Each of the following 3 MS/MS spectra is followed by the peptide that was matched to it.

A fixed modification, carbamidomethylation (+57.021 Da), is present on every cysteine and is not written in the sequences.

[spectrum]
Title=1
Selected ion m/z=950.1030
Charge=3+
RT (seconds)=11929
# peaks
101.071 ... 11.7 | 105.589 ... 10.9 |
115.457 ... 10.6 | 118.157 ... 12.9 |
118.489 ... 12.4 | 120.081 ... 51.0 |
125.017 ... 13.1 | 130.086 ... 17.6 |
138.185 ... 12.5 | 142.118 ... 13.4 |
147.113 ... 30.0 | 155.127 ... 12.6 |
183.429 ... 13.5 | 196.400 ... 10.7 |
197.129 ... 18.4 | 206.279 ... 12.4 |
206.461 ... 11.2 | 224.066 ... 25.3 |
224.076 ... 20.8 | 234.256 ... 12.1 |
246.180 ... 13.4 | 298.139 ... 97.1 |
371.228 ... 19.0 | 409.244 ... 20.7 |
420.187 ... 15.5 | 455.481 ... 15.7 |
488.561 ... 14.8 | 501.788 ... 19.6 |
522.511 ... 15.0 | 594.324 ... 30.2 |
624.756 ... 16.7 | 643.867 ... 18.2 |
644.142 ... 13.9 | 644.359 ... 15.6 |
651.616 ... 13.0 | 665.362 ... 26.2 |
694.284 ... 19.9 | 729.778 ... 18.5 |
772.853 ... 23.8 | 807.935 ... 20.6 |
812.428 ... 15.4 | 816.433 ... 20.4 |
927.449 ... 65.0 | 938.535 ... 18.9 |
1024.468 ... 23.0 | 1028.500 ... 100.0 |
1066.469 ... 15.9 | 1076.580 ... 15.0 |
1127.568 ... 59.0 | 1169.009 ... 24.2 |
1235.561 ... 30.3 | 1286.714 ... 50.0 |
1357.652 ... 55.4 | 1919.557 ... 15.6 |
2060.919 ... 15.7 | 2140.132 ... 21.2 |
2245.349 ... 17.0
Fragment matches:
m/z 147.113: y(1) +K
m/z 246.180: y(2) +V
m/z 409.244: y(3) +Y
m/z 594.324: y(5) +GQ
m/z 665.362: y(6) +A
m/z 812.428: y(7) +F
m/z 927.449: y(8) +D
m/z 1028.500: y(9) +T
m/z 1127.568: y(10) +V
m/z 1357.652: y(12) +TE
m/z 130.086: y(1)-NH3
m/z 420.187: internal-AGQY
m/z 101.071: imm(Q)
m/z 120.081: imm(F)
Peptide: SLPVCPVDASGCFTTEVTDFAGQYVK
Reliability: high, 90%

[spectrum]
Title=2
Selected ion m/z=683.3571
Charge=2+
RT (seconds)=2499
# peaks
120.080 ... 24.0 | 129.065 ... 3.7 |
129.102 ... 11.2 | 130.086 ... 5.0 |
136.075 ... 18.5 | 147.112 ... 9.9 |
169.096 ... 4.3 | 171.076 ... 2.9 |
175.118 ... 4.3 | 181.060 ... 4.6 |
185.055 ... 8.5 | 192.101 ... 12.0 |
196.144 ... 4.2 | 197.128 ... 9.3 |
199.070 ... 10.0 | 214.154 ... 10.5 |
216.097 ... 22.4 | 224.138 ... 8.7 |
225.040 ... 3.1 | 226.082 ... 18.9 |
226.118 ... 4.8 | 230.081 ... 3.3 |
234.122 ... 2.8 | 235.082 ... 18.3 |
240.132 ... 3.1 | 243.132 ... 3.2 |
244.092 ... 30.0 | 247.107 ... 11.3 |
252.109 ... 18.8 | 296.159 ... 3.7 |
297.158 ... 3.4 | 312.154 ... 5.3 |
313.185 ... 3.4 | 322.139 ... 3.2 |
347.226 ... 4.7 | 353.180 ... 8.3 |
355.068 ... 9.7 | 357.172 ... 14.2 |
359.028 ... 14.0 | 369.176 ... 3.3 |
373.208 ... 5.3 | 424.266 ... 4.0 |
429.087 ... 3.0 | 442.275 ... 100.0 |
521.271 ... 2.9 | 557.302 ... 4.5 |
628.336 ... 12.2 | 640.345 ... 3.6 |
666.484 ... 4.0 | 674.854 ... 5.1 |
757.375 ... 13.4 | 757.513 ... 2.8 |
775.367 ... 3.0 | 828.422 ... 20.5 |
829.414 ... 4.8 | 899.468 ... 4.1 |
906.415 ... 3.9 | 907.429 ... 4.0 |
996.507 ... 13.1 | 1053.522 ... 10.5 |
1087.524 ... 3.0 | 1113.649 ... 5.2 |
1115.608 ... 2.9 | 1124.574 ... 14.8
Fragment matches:
m/z 175.118: y(1) +R
m/z 442.275: y(4) +PLG
m/z 557.302: y(5) +D
m/z 628.336: y(6) +A
m/z 757.375: y(7) +E
m/z 828.422: y(8) +A
m/z 899.468: y(9) +A
m/z 996.507: y(10) +P
m/z 1053.522: y(11) +G
m/z 1124.574: y(12) +A
m/z 313.185: b(3) +QLA
m/z 424.266: y(4)-H2O
m/z 224.138: b(2)-H2O
m/z 296.159: b(3)-NH3
m/z 353.180: b(4)-NH3
m/z 521.271: b(6)-NH3
m/z 906.415: b(10)-H2O
m/z 907.429: b(10)-NH3
m/z 214.154: a(2)
m/z 674.854: parent-NH3++
m/z 129.065: internal-AG
m/z 169.096: internal-PA
m/z 226.118: internal-AGP
m/z 240.132: internal-PAA
m/z 369.176: internal-PAAE
Peptide: QLAGPAAEADPLGR
Reliability: very high, 99%

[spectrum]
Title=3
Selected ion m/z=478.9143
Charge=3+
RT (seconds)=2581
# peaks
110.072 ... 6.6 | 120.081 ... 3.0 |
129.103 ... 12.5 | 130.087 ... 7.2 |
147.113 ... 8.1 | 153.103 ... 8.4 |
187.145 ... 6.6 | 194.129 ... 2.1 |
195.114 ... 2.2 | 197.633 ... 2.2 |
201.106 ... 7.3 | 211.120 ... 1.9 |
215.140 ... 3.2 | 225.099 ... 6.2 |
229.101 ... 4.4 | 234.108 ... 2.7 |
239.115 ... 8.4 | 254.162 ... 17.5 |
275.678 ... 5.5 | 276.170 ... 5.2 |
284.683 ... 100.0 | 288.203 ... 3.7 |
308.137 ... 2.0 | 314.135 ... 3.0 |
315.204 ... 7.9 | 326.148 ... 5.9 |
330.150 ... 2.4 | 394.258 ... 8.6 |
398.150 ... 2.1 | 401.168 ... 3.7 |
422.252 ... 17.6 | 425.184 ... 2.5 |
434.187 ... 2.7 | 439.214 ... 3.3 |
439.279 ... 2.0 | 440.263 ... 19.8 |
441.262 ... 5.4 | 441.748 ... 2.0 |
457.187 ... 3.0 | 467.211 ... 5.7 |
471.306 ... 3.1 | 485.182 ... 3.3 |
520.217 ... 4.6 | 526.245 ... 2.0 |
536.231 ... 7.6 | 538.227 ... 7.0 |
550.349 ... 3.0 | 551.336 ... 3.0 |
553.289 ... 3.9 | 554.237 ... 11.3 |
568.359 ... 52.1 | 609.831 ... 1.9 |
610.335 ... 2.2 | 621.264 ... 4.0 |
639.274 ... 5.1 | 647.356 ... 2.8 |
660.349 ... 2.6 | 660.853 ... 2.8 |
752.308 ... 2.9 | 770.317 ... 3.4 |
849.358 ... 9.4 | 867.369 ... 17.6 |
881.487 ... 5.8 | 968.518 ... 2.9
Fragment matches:
m/z 147.113: y(1) +K
m/z 315.204: y(3) +PA
m/z 471.306: y(4) +R
m/z 568.359: y(5) +P
m/z 284.683: y(5)++
m/z 881.487: y(8) +PTD
m/z 968.518: y(9) +S
m/z 553.289: y(10)++ +H
m/z 229.101: b(2) +PM
m/z 330.150: b(3) +T
m/z 467.211: b(4) +H
m/z 234.108: b(4)++
m/z 554.237: b(5) +S
m/z 326.148: b(6)++ +P
m/z 867.369: b(8) +TD
m/z 434.187: b(8)++
m/z 129.103: y(1)-H2O
m/z 130.087: y(1)-NH3
m/z 551.336: y(5)-NH3
m/z 276.170: y(5)-NH3++
m/z 536.231: b(5)-H2O
m/z 849.358: b(8)-H2O
m/z 425.184: b(8)-H2O++
m/z 201.106: a(2)
m/z 439.214: a(4)
m/z 526.245: a(5)
m/z 211.120: internal-TH-CO
m/z 225.099: internal-HS
m/z 239.115: internal-TH
m/z 254.162: internal-PR
m/z 314.135: internal-PTD
m/z 401.168: internal-SPTD
m/z 422.252: internal-PRPA
m/z 457.187: internal-MTHS
m/z 110.072: imm(H)
Peptide: PMTHSPTDPRPAK
Reliability: very high, 99%

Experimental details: Origin (species): Homo sapiens. Fragmented by HCD.